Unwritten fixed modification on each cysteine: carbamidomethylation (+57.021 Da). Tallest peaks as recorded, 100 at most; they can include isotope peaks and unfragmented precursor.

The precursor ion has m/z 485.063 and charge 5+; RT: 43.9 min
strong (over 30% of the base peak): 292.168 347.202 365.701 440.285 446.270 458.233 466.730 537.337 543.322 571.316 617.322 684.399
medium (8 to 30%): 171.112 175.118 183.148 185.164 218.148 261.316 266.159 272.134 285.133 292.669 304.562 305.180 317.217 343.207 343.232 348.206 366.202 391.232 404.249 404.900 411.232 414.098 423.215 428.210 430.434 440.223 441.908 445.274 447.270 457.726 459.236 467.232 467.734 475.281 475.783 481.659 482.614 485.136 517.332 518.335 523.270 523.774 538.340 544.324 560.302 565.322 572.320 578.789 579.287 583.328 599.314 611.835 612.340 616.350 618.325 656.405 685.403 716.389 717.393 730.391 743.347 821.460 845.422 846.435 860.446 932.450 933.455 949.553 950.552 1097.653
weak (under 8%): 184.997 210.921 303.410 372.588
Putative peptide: RDVSLLHKPTTQISDFHVATR - 99%
Formula: C106H173N33O32
Intensity explained: 63%
Cleavages seen: 14 of 20
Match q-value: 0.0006
Protein: Beta-galactosidase (lacZ, P00722)
Location: 211-231
Protein's organism: Escherichia coli
Peptide ends: one end was not made by the enzyme
Identified fragments:
int. VA: 171.112
y1: 175.118
int. HK: 266.159
b2: 272.134
int. FH: 285.133
y5^2+: 292.168
y5^2+ M+1: 292.669
a3: 343.207
y3: 347.202
y3 M+1: 348.206
y6^2+: 365.701
y6^2+ M+1: 366.202
b7^2+: 411.232
y7^2+: 423.215
int. PTTQ: 428.210
b4-H2O: 440.223
y4: 446.270
y4 M+1: 447.270
y8-H2O^2+: 457.726
b4: 458.233
b4 M+1: 459.236
y8^2+: 466.730
y8^2+ M+1: 467.232
y8^2+ M+2: 467.734
b8^2+: 475.281
b8^2+ M+1: 475.783
precursor-NH3^5+: 481.659
y9^2+: 523.270
y9^2+ M+1: 523.774
a5: 543.322
a5 M+1: 544.324
y5-H2O: 565.322
b5: 571.316
b5 M+1: 572.320
y10-NH3^2+: 578.789
y10-NH3^2+ M+1: 579.287
y5: 583.328
a6: 656.405
b6: 684.399
b6 M+1: 685.403
y6: 730.391
b7: 821.460
y7: 845.422
y15-H2O^2+: 860.446
y8: 932.450
y8 M+1: 933.455
b8: 949.553
b8 M+1: 950.552

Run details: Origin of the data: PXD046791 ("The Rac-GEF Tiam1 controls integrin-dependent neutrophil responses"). Sample from Mus musculus. The digestion used trypsin. Recorded with HCD fragmentation (instrument: Orbitrap Fusion Lumos).